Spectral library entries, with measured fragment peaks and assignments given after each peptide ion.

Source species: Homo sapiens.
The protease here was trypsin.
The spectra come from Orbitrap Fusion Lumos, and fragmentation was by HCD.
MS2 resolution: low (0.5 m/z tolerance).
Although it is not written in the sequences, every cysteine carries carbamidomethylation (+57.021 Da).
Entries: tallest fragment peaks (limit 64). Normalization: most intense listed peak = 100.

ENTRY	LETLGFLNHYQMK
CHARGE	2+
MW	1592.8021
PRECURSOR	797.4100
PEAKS
1352.7	34%
1351.7	16% "y11"
1317.6	13%
1251.6	24%
1250.6	23% "y10"
1139.5	29%
1138.5	99%
1137.6	100% "y9"
1120.6	16% "y9-NH3"
1081.5	26%
1080.5	26% "y8"
1074.5	13%
985.9	15%
982.5	15%
970.6	13%
935.4	14%
935.0	12%
934.4	36% "y7 M+1"
933.5	55% "y7"
933.0	31%
932.5	23%
835.4	12%
821.4	20% "y6 M+1"
820.5	40% "y6"
789.4	22%
788.9	33%
741.4	21%
740.9	11% "y12 2+"
732.4	20%
715.4	15%
707.5	20% "y5 M+1"
706.5	34% "y5"
677.4	20%
676.9	63%
676.4	43% "y11 2+"
667.9	13%
626.4	23%
625.9	14% "y10 2+"
602.3	22%
570.3	13%
569.8	18%
569.3	44% "y4"
487.3	14%
429.4	16% "a4"
411.3	13%
406.3	17% "y3"
401.3	12%
345.3	17%
344.2	65% "b3"
326.3	35% "b3-H2O"
288.3	20%
278.2	25% "y2"
244.2	14%
243.2	71% "b2"
233.2	11%
215.1	38% "a2"
211.2	16%
187.1	15%
175.1	14%
147.1	22% "y1"
136.1	12% "Imm-Y"
130.1	13%
129.1	23% "y1-H2O"
120.1	22% "Imm-F"
$$$$
Assignment confidence: 99%

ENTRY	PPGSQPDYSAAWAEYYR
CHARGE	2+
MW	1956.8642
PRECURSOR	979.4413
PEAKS
1492.6	14% "y12 M+1"
1491.6	53% "y12"
1308.6	24%
1307.7	15%
1280.6	20% "y10 M+1"
1279.6	52% "y10"
1263.7	19%
1185.5	15%
1184.9	15%
1172.6	13%
1166.6	15%
1117.5	16% "y9 M+1"
1116.5	27% "y9"
1071.5	14% "b11"
1067.5	12%
1030.5	23%
1029.5	18% "y8"
1000.3	12% "b10"
999.5	12%
995.5	21%
973.8	14%
973.4	14%
972.5	13%
972.0	22%
971.5	57%
971.0	93%
970.4	59% "parent-H2O 2+"
962.4	20%
961.4	30%
958.5	22% "y7"
931.4	28%
930.9	100% "y16 2+"
922.4	15%
918.1	15%
917.5	24%
905.9	17%
901.5	12%
889.6	16%
887.4	19% "y6"
851.4	13%
825.5	12%
814.4	13%
748.3	18%
743.9	14%
743.0	22%
742.5	18%
706.4	13%
701.4	22% "y5"
679.4	46% "b7"
654.4	15%
632.4	18%
630.4	14% "y4"
501.4	23% "y3"
498.3	14%
467.3	58% "b5"
450.2	12%
449.2	26% "b5-H2O"
370.2	17%
356.2	17%
323.2	16%
311.2	15% "a4"
252.1	16% "b3"
175.1	23% "y1"
136.1	19% "Imm-Y"
$$$$
Assignment confidence: 99%

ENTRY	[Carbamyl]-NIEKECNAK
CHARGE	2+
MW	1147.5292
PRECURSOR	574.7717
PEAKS
991.5	14% "y8"
962.4	25%
961.5	17%
888.4	7%
879.4	15% "y7 M+1"
878.4	71% "y7"
861.4	9% "y7-NH3"
860.4	8% "y7-H2O"
833.4	12%
832.4	9%
759.4	6%
750.4	13% "y6 M+1"
749.3	51% "y6"
732.4	7% "y6-NH3"
644.3	6%
622.3	8% "y5 M+1"
621.3	35% "y5"
603.2	8% "y5-H2O"
566.8	37%
566.3	84%
565.8	14% "parent-H2O 2+"
558.3	34%
557.8	8%
557.3	29%
553.8	33%
553.3	100%
544.8	11%
540.3	8%
518.3	8%
517.8	6%
509.2	10%
508.7	7%
501.2	9%
496.8	7%
496.3	34% "y8 2+"
495.3	7%
492.2	18% "y4"
439.7	10% "y7 2+"
437.9	7%
437.3	9%
430.8	10%
429.2	8%
400.2	7% "b3"
375.2	7% "y6 2+"
362.2	47%
345.2	7%
332.2	9% "y3"
331.2	10%
315.2	9% "y3-NH3"
271.1	20% "b2"
261.2	22%
243.1	14% "a2"
228.1	8%
226.1	13%
218.1	6% "y2"
214.1	10%
200.1	21% "y2-H2O"
187.0	20%
159.1	28%
158.0	38% "b1"
147.1	19% "y1"
130.1	7%
129.1	20% "y1-H2O"
115.1	9%
$$$$
Assignment confidence: 90%